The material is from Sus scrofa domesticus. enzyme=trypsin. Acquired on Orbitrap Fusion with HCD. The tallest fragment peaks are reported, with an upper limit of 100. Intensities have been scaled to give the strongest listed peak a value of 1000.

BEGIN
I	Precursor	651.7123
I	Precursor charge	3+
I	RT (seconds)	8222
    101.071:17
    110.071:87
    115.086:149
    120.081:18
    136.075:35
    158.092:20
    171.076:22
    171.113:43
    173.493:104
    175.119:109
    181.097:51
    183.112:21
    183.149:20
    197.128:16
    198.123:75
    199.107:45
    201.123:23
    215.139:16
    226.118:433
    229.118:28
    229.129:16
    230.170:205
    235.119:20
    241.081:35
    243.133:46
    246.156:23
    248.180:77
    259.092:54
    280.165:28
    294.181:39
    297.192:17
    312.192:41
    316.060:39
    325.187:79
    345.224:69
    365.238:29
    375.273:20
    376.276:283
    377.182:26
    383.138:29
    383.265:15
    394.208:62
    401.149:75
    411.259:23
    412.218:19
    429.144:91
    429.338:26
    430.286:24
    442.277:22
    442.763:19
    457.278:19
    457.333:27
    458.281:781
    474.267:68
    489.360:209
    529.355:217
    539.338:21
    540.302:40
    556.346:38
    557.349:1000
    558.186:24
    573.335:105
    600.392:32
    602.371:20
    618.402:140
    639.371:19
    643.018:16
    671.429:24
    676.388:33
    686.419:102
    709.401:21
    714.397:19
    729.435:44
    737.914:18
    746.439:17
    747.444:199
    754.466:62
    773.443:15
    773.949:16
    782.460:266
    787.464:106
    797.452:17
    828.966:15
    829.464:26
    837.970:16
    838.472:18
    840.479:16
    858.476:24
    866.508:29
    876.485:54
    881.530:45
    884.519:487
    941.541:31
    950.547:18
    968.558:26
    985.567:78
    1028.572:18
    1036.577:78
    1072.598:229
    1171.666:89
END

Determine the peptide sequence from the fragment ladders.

A precursor at m/z 651.7123 with charge 3+ means a neutral mass of 1952.115 Da.

Reading the y ions from the C-terminus, with water plus a proton (19.018) as the start:
y1 175.119: +156.101 = R
y2 246.156: +71.037 = A
y3 345.224: +99.068 = V
y4 474.267: +129.043 = E
y5 573.335: +99.068 = V
y6 686.419: +113.084 = L/I
y7 787.464: +101.045 = T
y8 884.519: +97.055 = P
y9 985.567: +101.048 = T
y10 1072.598: +87.031 = S
y11 1171.666: +99.068 = V
Between the last y ion and the whole peptide (MH+): 781.46 = residues left unassigned

b ions, from the N-terminus, starting at a proton (1.007):
b? 458.281: +457.274 = a mass that would fit D + L/I, or E + V, or M + P, after taking off the terminal +229.16
b? 557.349: +99.068 = V
b? 782.460: +225.111 = a mass that would fit P + Q
b? 881.530: +99.070 = V
b? 968.558: +87.028 = S

Reading, N- to C-terminus: [457.274 Da]V[225.111 Da]VSTPTLVEVAR (unresolved stretches are given as masses). Leu and Ile weigh the same, so both are written L.

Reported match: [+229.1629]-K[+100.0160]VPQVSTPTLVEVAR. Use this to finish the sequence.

[+229.1629]-K[+100.0160] weighs 457.274, for the gap of 457.274.
PQ weighs 225.111, for the gap of 225.111.
Calculated mass 1952.115 Da; observed 1952.115 Da.

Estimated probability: 0.90
Assignments:
imm(Q): 101.071
y1-NH3: 158.092
int. VA: 171.113
y1: 175.119
int. TP-H2O: 181.097
int. VP: 197.128
int. PQ-CO: 198.123
int. TP: 199.107
int. VE-CO: 201.123
int. TL: 215.139
int. PQ: 226.118
int. VE: 229.118
y2-NH3: 229.129
cleaved tag: 230.170
y2: 246.156
int. PTL-H2O: 294.181
int. PTL: 312.192
int. VPQ: 325.187
y3: 345.224
int. PTLV: 411.259
int. PQVS: 412.218
a1: 430.286
y8++: 442.763
b1: 458.281
y4: 474.267
a2: 529.355
b2-H2O: 539.338
int. PTLVE: 540.302
b2: 557.349
y5: 573.335
int. PTLVEV: 639.371
y6: 686.419
a4: 754.466
b4: 782.460
y7: 787.464
y8-H2O: 866.508
b5: 881.530
y8: 884.519
b6-H2O: 950.547
b6: 968.558
y9: 985.567
y10: 1072.598
y11: 1171.666